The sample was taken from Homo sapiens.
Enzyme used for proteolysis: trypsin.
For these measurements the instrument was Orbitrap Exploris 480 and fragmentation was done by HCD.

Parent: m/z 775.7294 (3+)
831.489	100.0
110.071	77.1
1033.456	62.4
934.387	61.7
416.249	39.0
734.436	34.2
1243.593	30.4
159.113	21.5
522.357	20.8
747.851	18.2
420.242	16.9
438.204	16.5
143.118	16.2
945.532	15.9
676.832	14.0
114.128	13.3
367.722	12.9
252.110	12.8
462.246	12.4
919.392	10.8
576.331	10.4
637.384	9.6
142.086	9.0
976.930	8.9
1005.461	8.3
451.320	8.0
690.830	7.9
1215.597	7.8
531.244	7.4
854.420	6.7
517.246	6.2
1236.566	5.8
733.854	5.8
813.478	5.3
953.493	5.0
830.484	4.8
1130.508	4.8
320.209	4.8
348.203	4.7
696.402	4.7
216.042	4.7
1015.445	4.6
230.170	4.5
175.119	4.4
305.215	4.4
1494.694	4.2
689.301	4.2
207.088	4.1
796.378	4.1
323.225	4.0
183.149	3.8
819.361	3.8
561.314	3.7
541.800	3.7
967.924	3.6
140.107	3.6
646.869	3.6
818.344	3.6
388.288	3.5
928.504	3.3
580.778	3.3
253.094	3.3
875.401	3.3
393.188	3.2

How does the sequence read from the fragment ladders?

The precursor ion at m/z 775.7294 carries charge 3+, so its neutral mass is 2324.166 Da.

y ladder, starting at 19.018 for water plus a proton, read from the C-terminus:
y1 451.320: +432.302 = K(+304.21)
y2 522.357: +71.037 = A
y3 637.384: +115.027 = D
y4 734.436: +97.052 = P
y5 831.489: +97.053 = P
y6 945.532: +114.043 = N
From the final y ion to the whole peptide (MH+): 1379.64 = a gap that this step does not resolve

b series read N-terminus first; origin at a proton (1.007):
b1 420.242: +419.235 = D with the terminal +304.21
b 576.331: +156.089 = perhaps R, or G + V (order unknown)
b 819.361: +243.030 = Y(+79.97)
b 934.387: +115.026 = D
b 1033.456: +99.069 = V
b 1130.508: +97.052 = P
b 1243.593: +113.085 = L/I
b 1494.694: +251.101 = perhaps H + N (order unknown)

The complement of y 945.532 lies 137.06 from b 1243.593: H

So far the sequence reads [TMTpro]-D[gap 156.089]Y[Phospho]DVPLHNPPDAK[TMTpro], with masses in place of the unread parts. L = Leu or Ile.

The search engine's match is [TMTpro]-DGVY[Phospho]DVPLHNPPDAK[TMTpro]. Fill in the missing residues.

The gap of 156.089 is GV, calculated 156.090.
Peptide mass: 2324.170 Da (calculated).

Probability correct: 99%
Fragment matches: 110.071 -> imm(H), 216.042 -> imm(Y(ph)), 252.110 -> int(HN), 305.215 -> cleaved tag, 348.203 -> int(PLH), 367.722 -> y4++, 416.249 -> y5++, 420.242 -> b1, 451.320 -> y1, 462.246 -> int(PLHN), 522.357 -> y2, 541.800 -> y7++, 576.331 -> b3, 637.384 -> y3, 646.869 -> y9++, 690.830 -> b9++, 696.402 -> y10++, 734.436 -> y4, 747.851 -> b10++, 796.378 -> b11++, 813.478 -> y5-H2O, 819.361 -> b4, 831.489 -> y5, 928.504 -> y6-NH3, 934.387 -> b5, 945.532 -> y6, 1005.461 -> a6, 1015.445 -> b6-H2O, 1033.456 -> b6, 1130.508 -> b7, 1215.597 -> a8, 1243.593 -> b8, 1494.694 -> b10